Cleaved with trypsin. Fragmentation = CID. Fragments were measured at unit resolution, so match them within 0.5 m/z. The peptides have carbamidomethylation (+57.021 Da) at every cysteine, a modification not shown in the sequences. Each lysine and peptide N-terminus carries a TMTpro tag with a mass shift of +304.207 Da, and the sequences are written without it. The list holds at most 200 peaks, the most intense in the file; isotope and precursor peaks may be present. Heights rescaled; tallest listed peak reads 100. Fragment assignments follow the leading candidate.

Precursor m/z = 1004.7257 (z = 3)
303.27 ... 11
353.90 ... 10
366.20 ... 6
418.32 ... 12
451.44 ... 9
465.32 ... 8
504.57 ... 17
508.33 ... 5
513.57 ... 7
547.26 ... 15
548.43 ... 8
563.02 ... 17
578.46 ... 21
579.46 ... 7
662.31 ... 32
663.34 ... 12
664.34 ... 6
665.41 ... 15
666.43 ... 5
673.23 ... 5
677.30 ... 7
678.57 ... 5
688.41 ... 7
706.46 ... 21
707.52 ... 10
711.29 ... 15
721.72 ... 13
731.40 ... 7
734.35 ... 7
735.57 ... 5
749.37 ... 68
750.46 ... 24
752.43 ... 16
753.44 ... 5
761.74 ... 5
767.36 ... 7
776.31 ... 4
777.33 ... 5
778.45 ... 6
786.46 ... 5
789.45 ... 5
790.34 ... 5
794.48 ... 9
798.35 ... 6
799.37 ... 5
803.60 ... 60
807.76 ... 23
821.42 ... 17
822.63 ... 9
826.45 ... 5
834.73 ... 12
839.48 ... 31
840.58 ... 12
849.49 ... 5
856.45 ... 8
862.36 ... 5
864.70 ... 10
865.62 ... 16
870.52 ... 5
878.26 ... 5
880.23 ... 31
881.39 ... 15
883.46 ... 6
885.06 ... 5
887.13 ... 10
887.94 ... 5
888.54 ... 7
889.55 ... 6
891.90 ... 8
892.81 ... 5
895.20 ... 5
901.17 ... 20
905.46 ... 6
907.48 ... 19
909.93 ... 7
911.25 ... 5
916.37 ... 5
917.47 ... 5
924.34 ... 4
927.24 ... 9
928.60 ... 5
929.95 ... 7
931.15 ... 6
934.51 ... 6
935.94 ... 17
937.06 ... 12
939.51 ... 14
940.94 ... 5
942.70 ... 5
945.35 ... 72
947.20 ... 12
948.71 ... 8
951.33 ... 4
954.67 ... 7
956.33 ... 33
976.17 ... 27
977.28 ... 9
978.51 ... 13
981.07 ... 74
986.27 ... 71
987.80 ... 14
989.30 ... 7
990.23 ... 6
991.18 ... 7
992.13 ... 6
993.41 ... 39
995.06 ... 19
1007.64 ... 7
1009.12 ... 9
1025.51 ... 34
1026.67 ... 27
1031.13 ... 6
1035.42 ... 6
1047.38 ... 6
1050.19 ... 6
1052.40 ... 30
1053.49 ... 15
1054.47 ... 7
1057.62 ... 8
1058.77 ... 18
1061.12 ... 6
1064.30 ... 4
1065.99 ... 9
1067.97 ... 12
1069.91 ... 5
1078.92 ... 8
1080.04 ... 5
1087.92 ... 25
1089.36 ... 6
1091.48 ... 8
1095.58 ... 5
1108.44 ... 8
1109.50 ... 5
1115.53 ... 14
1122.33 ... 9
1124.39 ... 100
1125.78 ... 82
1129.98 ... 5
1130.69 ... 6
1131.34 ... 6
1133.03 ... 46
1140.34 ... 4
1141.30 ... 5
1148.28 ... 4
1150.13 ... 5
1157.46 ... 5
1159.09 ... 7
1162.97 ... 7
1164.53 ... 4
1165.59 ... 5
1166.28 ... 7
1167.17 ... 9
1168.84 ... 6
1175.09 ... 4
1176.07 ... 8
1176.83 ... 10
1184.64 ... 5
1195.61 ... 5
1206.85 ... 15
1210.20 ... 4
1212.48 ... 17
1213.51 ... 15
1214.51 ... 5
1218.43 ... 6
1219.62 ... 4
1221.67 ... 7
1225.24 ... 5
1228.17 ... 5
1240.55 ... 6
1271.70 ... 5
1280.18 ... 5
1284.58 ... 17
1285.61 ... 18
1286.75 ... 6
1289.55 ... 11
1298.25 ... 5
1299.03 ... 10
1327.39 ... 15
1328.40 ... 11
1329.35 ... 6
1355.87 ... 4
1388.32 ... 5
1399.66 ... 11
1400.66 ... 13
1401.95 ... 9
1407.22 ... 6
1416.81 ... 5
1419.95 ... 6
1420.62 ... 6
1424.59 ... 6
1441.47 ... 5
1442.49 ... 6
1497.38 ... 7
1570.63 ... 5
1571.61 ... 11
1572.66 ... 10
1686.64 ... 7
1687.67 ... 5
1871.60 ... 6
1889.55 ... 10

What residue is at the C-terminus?
Arginine, symbol R.

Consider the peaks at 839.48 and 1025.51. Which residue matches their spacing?
Gap 186.03: tryptophan (W), residue mass 186.08.

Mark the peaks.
{"303.27": "y2", "418.32": "y3", "547.26": "y4", "662.31": "y5", "749.37": "y6", "880.23": "y7", "1052.40": "y9", "1212.48": "y10", "1327.39": "y11", "1441.47": "y12", "721.72": "y12(2+)", "807.76": "y14(2+)", "864.70": "y15(2+)", "465.32": "b1", "578.46": "b2", "665.41": "b3", "752.43": "b4", "839.48": "b5", "1025.51": "b6", "1124.39": "b7", "1284.58": "b8", "1399.66": "b9", "1571.61": "b11", "901.17": "b13(2+)", "981.07": "b14(2+)", "1176.07": "b18(2+)", "862.36": "y7-H2O", "935.94": "y16-H2O(2+)", "821.42": "b5-H2O", "891.90": "b13-H2O(2+)", "1167.17": "b18-H2O(2+)", "579.46": "b2 13C", "663.34": "y5 13C", "666.43": "b3 13C", "750.46": "y6 13C", "753.44": "b4 13C", "840.58": "b5 13C", "881.39": "y7 13C", "1026.67": "b6 13C", "1053.49": "y9 13C", "1213.51": "y10 13C", "1328.40": "y11 13C", "1572.66": "b11 13C"}

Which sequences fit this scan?
CISSSWVCDGDNDCGDMSDEDQR
Confidence: confident

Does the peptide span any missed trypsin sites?
It has none.

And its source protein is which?
Low-density lipoprotein receptor-related protein 2 (Lrp2, A2ARV4), residues 2920 to 2942.

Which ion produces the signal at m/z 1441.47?
m/z 1441.47 is labelled y12, which refers to the last 12 residues (NDCGDMSDEDQR), charge 1+.

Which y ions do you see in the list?
y2, y3, y4, y5, y6, y7, y9, y10, y11, y12, y14 and y15.